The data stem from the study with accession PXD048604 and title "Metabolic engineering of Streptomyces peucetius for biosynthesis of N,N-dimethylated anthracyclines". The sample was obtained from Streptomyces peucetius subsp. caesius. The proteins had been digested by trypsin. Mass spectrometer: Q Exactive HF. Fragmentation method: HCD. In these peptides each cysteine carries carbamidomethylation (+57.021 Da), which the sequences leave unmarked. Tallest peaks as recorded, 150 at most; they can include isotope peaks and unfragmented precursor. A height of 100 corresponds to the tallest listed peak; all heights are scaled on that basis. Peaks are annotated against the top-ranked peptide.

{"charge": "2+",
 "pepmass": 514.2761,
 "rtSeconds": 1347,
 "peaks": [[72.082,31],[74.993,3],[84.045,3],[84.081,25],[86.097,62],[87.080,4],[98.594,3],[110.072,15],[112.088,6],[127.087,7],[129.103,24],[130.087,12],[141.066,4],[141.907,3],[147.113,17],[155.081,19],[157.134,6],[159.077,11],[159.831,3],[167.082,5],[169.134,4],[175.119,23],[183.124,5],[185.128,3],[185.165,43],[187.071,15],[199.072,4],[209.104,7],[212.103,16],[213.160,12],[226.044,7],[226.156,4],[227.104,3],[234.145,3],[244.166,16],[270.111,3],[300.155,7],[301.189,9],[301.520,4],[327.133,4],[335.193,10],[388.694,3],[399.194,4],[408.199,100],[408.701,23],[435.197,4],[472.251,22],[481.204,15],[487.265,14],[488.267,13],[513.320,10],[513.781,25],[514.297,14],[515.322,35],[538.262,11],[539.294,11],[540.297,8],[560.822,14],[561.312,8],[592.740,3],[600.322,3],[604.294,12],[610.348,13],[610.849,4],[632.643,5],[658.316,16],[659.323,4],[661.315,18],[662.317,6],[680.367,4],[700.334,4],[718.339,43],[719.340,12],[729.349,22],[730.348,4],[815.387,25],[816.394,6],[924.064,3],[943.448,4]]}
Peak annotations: y1 at 147.113, y2 at 234.145, y3 at 335.193, y6 at 604.294, y7 at 661.315, y8 at 718.339, y9 at 815.387, y9++ at 408.199, b2 at 213.160, y1-H2O at 129.103, y1-NH3 at 130.087, y9-H2O++ at 399.194, a2 at 185.165, PG-CO internal at 127.087, PG internal at 155.081, PGG internal at 212.103, PGD internal at 270.111, GPGD internal at 327.133, PGGPGD internal at 481.204, immonium V at 72.082, immonium K-NH3 at 84.081, immonium L/I at 86.097, y9++ iso1 at 408.701, y7 iso1 at 662.317, y8 iso1 at 719.340, y9 iso1 at 816.394
Best match: VLPGGPGDTSK
Confidence in the match: near certain, 99%
Other candidates: nothing close
PTMs: none
Chemical formula: C44H74N12O16
Theoretical neutral mass: 1026.5346 Da
Error: +3.0 ppm
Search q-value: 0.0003
Protein: Glycerol-3-phosphate dehydrogenase/oxidase (OGH68_06955, A0ABY6I2M0)
Residues: 360-370
Species: Streptomyces peucetius
Observed mass: 1026.538 Da